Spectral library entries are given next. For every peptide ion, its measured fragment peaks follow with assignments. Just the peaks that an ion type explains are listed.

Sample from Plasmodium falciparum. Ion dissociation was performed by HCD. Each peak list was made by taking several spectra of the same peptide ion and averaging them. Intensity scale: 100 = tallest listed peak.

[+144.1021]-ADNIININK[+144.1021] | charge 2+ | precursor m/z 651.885
145.1086 57 intact tag
188.1511 12 a1+
200.1403 7 int(NI-CO)
216.1465 13 b1+
228.1355 12 int(NI)
230.0784 5 int(DN)
291.2161 100 y1+
331.1753 32 b2+
343.1628 5 int(DNI)
388.2337 11 y2-NH3+
405.2601 52 y2+
428.1910 5 b3-NH3+
445.2187 66 b3+
446.2285 7 b3+ iso1
518.3454 18 y3+
530.3088 29 a4+
558.3039 54 b4+
615.3677 5 y4-NH3+
632.3896 37 y4+
642.8815 5 p-H2O++
643.3760 17 p-NH3++
671.3884 16 b5+
728.4515 4 y5-NH3+
745.4736 32 y5+
785.4326 13 b6+
858.5576 6 y6+
898.5163 5 b7+
972.6004 6 y7+
1087.6279 6 y8+
ID confidence: very high

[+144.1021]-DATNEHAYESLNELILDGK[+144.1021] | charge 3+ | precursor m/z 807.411
110.0715 30 immonium H
136.0760 15 immonium Y
145.1085 11 intact tag
173.1288 2 int(SL-CO)
199.1810 4 int(LI-CO)
201.1239 4 int(SL)
209.1039 3 int(HA)
215.1397 3 int(EL-CO)
226.0826 4 int(NE-H2O)
227.1759 3 int(LI)
228.1346 4 int(LN)
243.1343 4 int(EL)
244.0934 10 int(NE)
260.1364 6 b1+
291.2154 23 y1+
315.1675 2 int(SLN)
331.1741 3 b2+
339.1673 3 int(LNE-H2O)
348.2370 100 y2+
357.1776 10 int(LNE)
362.1356 2 int(YES-H2O)
380.1454 3 int(YES)
397.6812 3 b6-H2O++
406.6873 57 b6++
414.2114 3 b3-H2O+
442.2060 48 b7++
445.2538 2 y3-H2O+
463.2646 36 y3+
470.2621 2 int(LNEL)
523.7379 19 b8++
546.2650 12 b4+
558.3371 3 y4-H2O+
576.3491 54 y4+
579.2523 2 b9-H2O++
588.2594 32 b9++
622.7704 33 b10-H2O++
631.7755 27 b10++
647.3128 6 a5+
675.3087 44 b5+
679.3120 11 b11-H2O++
688.3169 4 b11++
689.4333 33 y5+
736.3312 3 b12-H2O++
745.3394 19 b12++
784.3726 6 a6+
800.8553 4 b13-H2O++
801.3502 6 b13-NH3++
802.5182 14 y6+
809.8610 33 b13++
812.3679 15 b6+
855.4082 2 a7+
866.4014 11 b14++
883.4052 13 b7+
913.5503 2 y7-H2O+
931.5612 7 y7+
1045.6050 10 y8+
1046.4686 5 b8+
1175.5096 5 b9+
1244.5332 3 b10-H2O+
1245.7214 5 y10+
1262.5413 2 b10+
ID confidence: very high

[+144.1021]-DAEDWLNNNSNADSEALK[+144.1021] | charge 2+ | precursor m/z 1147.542
145.1085 8 intact tag
159.0921 2 immonium W
184.0722 2 int(NS-H2O)
199.0720 1 int(SE-H2O)
202.0828 2 int(NS)
217.0826 1 int(SE)
228.1350 2 int(LN)
229.0940 5 int(NN)
260.1368 15 b1+
288.1201 2 int(SEA)
291.2157 45 y1+
302.1151 1 int(DW)
303.1794 3 a2+
331.1745 7 b2+
404.3004 21 y2+
432.2226 6 a3+
475.3378 21 y3+
557.2345 5 b4-H2O+
575.2450 100 b4+
586.3705 2 y4-H2O+
604.3809 5 y4+
673.4032 2 y5-H2O+
691.4133 29 y5+
733.3299 13 a5+
743.3150 2 b5-H2O+
761.3251 26 b5+
806.4408 9 y6+
846.4148 3 a6+
856.3988 2 b6-H2O+
874.4098 12 b6+
877.4790 8 y7+
988.4527 6 b7+
991.5225 4 y8+
1078.5536 6 y9+
1102.4958 3 b8+
1139.0344 3 p-NH3++
1192.5973 4 y10+
1306.6396 4 y11+
1420.6823 5 y12+
ID confidence: very high